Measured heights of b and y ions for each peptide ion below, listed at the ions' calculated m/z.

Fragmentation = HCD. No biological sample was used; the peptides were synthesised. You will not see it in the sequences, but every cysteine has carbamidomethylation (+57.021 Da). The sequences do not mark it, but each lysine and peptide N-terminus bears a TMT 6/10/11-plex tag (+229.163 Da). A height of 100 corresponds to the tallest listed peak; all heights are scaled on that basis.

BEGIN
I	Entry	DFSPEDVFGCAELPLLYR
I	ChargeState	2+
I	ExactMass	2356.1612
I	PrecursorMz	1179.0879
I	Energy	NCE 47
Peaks
175.119:26.0 [y1]
338.182:7.0 [y2]
345.197:100.0 [b1]
451.266:4.0 [y3]
492.266:21.0 [b2]
564.350:1.0 [y4]
579.298:20.0 [b3]
661.403:7.0 [y5]
774.487:5.0 [y6]
805.393:3.0 [b5]
920.420:22.0 [b6]
1019.488:5.0 [b7]
1437.756:1.0 [y12]
END

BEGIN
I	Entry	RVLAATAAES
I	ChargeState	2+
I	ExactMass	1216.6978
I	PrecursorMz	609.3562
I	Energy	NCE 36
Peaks
106.050:6.0 [y1]
235.092:4.0 [y2]
306.130:2.0 [y3]
370.753:7.0 [b5²⁺]
386.271:3.0 [b1]
421.276:34.0 [b6²⁺]
456.795:96.0 [b7²⁺]
485.340:3.0 [b2]
492.314:100.0 [b8²⁺]
556.835:84.0 [b9²⁺]
598.424:2.0 [b3]
669.461:4.0 [b4]
740.498:8.0 [b5]
841.546:11.0 [b6]
912.583:21.0 [b7]
983.620:20.0 [b8]
1112.662:2.0 [b9]
END

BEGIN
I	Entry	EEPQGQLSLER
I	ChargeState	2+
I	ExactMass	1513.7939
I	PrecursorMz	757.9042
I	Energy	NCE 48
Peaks
175.119:100.0 [y1]
304.162:10.0 [y2]
359.213:84.0 [b1]
417.246:6.0 [y3]
488.255:73.0 [b2]
504.278:7.0 [y4]
585.308:8.0 [b3]
617.362:4.0 [y5]
713.367:13.0 [b4]
745.420:1.0 [y6]
770.388:11.0 [b5]
802.442:4.0 [y7]
898.447:9.0 [b6]
930.500:1.0 [y8]
1011.531:2.0 [b7]
1027.553:10.0 [y9]
1156.596:1.0 [y10]
END

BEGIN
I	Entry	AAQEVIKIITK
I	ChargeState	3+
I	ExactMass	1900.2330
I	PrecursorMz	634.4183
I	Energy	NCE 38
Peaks
301.207:33.0 [b1]
372.244:27.0 [b2]
376.276:38.0 [y1]
477.323:56.0 [y2]
500.303:16.0 [b3]
530.878:29.0 [y5²⁺]
587.420:28.0 [y6²⁺]
590.407:59.0 [y3]
599.882:100.0 [b7²⁺]
629.346:39.0 [b4]
636.955:29.0 [y7²⁺]
656.424:68.0 [b8²⁺]
701.476:17.0 [y8²⁺]
703.492:45.0 [y4]
712.966:43.0 [b9²⁺]
728.414:33.0 [b5]
763.490:15.0 [b10²⁺]
765.505:21.0 [y9²⁺]
801.024:41.0 [y10²⁺]
841.498:17.0 [b6]
1060.749:9.0 [y5]
END

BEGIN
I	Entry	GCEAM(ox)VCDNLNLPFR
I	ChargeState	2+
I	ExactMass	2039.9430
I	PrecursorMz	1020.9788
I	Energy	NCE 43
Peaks
175.119:82.1 [y1]
287.192:44.2 [b1]
322.187:6.3 [y2]
419.240:100.0 [y3]
447.222:52.6 [b2]
532.324:26.3 [y4]
576.265:91.6 [b3]
646.367:8.4 [y5]
647.302:82.1 [b4]
759.451:10.5 [y6]
794.337:8.4 [b5]
873.494:72.6 [y7]
893.406:3.2 [b6]
988.521:6.3 [y8]
1148.552:5.3 [y9]
1247.620:5.3 [y10]
END

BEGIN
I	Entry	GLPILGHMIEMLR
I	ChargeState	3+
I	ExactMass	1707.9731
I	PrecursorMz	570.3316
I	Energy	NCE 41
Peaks
175.119:36.0 [y1]
287.192:6.0 [b1]
288.203:7.0 [y2]
400.276:100.0 [b2]
419.243:18.0 [y3]
459.292:12.0 [b7²⁺]
465.238:11.0 [y7²⁺]
497.328:14.0 [b3]
548.286:16.0 [y4]
610.413:51.0 [b4]
661.370:43.0 [y5]
723.497:19.0 [b5]
780.518:43.0 [b6]
792.411:53.0 [y6]
929.470:6.0 [y7]
986.491:18.0 [y8]
1099.575:10.0 [y9]
END

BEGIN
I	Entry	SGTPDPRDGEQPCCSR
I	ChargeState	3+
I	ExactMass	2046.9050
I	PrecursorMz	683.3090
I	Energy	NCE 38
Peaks
175.119:2.0 [y1]
317.202:2.0 [b1]
374.224:1.0 [b2]
475.271:6.0 [b3]
679.265:4.0 [y5]
681.288:100.0 [y11²⁺]
687.351:49.0 [b5]
807.324:2.0 [y6]
993.388:2.0 [y8]
1108.415:2.0 [y9]
END